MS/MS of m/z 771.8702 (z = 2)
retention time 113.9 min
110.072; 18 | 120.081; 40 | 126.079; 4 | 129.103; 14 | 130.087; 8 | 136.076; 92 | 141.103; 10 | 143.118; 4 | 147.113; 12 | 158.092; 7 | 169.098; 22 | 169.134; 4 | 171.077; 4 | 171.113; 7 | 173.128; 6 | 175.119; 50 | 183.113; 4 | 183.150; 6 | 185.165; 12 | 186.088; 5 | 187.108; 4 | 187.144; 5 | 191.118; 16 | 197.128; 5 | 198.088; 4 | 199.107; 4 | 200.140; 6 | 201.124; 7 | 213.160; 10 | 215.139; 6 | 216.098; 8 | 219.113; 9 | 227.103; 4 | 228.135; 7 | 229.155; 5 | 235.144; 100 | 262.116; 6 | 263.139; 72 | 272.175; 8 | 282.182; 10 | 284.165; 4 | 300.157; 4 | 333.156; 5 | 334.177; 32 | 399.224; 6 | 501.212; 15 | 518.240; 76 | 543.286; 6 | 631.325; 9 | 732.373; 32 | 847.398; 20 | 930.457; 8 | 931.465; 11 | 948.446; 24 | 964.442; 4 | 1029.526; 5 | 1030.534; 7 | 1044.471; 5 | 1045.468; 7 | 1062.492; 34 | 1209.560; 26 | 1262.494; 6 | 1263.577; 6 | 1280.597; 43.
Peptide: YVAFNTDTIPMDR, confident
PTMs: none; Elemental formula: C68H103N17O22S; Theoretical neutral mass: 1541.7184 Da; Error: +4.8 ppm; Intensity explained: 74%; Bond coverage: 9 of 12; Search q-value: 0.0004; Protein: Innexin-2 (inx-2, Q9U3K5)
Peak labels: {"175.119": "y1", "518.240": "y4", "631.325": "y5", "732.373": "y6", "847.398": "y7", "948.446": "y8", "1062.492": "y9", "1209.560": "y10", "1280.597": "y11", "263.139": "b2", "334.177": "b3", "158.092": "y1-NH3", "501.212": "y4-NH3", "1044.471": "y9-H2O", "1045.468": "y9-NH3", "1263.577": "y11-NH3", "235.144": "a2", "143.118": "internal VA-CO", "171.113": "internal VA", "187.144": "internal TI-CO", "191.118": "internal AF-CO", "197.128": "internal TI-H2O", "198.088": "internal NT-H2O", "215.139": "internal TI", "216.098": "internal NT", "219.113": "internal AF", "333.156": "internal AFN", "120.081": "Imm-F", "136.076": "Imm-Y"}

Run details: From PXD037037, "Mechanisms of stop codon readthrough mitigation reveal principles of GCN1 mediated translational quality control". The study's record names Caenorhabditis elegans and Homo sapiens. Protein cleavage by trypsin. Acquisition details: instrument Q Exactive HF, fragmentation HCD.